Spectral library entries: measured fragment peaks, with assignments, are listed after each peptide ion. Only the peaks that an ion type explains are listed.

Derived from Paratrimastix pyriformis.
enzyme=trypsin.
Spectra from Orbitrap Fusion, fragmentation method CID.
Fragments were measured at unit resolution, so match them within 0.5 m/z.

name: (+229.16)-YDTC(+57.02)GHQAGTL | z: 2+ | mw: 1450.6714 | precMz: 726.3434
Peak m/z  height  label
471.26  7  y5-H2O
482.20  14  b6 2+
489.33  6  y5
508.25  15  b2
546.29  89  b7 2+
610.21  36  b9 2+
660.72  34  b10 2+
683.29  3  y7
717.49  100  precursor-H2O 2+
769.37  4  b4
826.35  9  b5
935.51  4  a6
944.56  8  y9
963.51  30  b6
1091.57  4  b7
END
Conf.: 0.99